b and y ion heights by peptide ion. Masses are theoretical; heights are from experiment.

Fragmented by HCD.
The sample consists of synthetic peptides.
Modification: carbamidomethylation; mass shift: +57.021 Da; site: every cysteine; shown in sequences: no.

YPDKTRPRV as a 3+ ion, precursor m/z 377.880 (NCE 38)
* [118.086] 2 y1
* [264.174] 1 y4(2+)
* [274.187] 2 y2
* [314.698] 9 y5(2+)
* [371.240] 38 y3
* [378.746] 100 y6(2+)
* [436.259] 86 y7(2+)
* [484.785] 69 y8(2+)
* [527.341] 2 y4
* [628.389] 5 y5
* [871.511] 3 y7

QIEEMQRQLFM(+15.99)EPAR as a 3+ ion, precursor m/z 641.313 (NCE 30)
* [172.108] 1 y3(2+)
* [175.119] 8 y1
* [242.150] 7 b2
* [310.147] 1 y5(2+)
* [343.209] 22 y3
* [371.193] 1 b3
* [383.681] 5 y6(2+)
* [472.251] 11 y4
* [522.251] 1 b8(2+)
* [582.303] 18 y9(2+)
* [619.287] 21 y5
* [646.332] 27 y10(2+)
* [711.853] 38 y11(2+)
* [725.844] 1 b11(2+)
* [766.355] 22 y6
* [776.374] 38 y12(2+)
* [840.895] 100 y13(2+)
* [879.439] 6 y7
* [897.437] 14 y14(2+)
* [915.435] 1 b7
* [1007.498] 3 y8

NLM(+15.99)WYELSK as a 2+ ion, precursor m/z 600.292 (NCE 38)
* [147.113] 46 y1
* [228.134] 41 b2
* [234.145] 100 y2
* [320.171] 2 y5(2+)
* [347.229] 68 y3
* [375.170] 30 b3
* [476.271] 59 y4
* [639.335] 78 y5
* [724.312] 2 b5
* [825.414] 68 y6
* [972.450] 16 y7

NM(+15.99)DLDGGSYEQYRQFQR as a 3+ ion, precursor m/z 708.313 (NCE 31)
* [175.119] 4 y1
* [262.086] 19 b2
* [377.113] 17 b3
* [490.197] 2 b4
* [513.267] 4 y7(2+)
* [577.789] 2 y8(2+)
* [578.305] 3 y4
* [605.224] 1 b5
* [659.320] 6 y9(2+)
* [702.836] 7 y10(2+)
* [731.347] 13 y11(2+)
* [759.858] 89 y12(2+)
* [817.371] 100 y13(2+)
* [873.913] 55 y14(2+)
* [931.427] 80 y15(2+)

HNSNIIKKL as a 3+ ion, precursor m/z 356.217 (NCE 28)
* [132.102] 6 y1
* [194.650] 1 y3(2+)
* [227.096] 4 b4(2+)
* [251.192] 5 y4(2+)
* [252.109] 38 b2
* [260.197] 55 y2
* [307.734] 3 y5(2+)
* [339.141] 21 b3
* [364.755] 1 y6(2+)
* [388.292] 44 y3
* [408.271] 3 y7(2+)
* [453.184] 100 b4
* [465.293] 3 y8(2+)
* [468.275] 5 b8(2+)
* [501.376] 27 y4
* [566.268] 42 b5
* [614.460] 3 y5
* [679.352] 9 b6
* [807.447] 2 b7

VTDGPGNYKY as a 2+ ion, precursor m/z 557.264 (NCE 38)
* [182.081] 52 y1
* [201.123] 51 b2
* [310.176] 50 y2
* [371.182] 14 y6(2+)
* [473.239] 17 y3
* [644.304] 17 y5
* [741.357] 56 y6
* [798.378] 100 y7
* [913.405] 50 y8
* [1014.453] 40 y9

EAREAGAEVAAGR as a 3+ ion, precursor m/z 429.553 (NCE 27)
* [175.119] 5 y1
* [187.611] 6 y4(2+)
* [201.087] 4 b2
* [232.140] 12 y2
* [237.145] 6 y5(2+)
* [303.178] 40 y3
* [307.648] 1 b6(2+)
* [343.167] 2 b7(2+)
* [357.188] 4 b3
* [374.215] 100 y4
* [407.688] 6 b8(2+)
* [457.222] 2 b9(2+)
* [473.283] 44 y5
* [486.231] 2 b4
* [543.786] 2 y11(2+)
* [557.268] 4 b5
* [602.326] 12 y6
* [614.289] 15 b6
* [673.363] 1 y7
* [685.326] 30 b7
* [730.384] 1 y8
* [814.369] 65 b8
* [913.437] 5 b9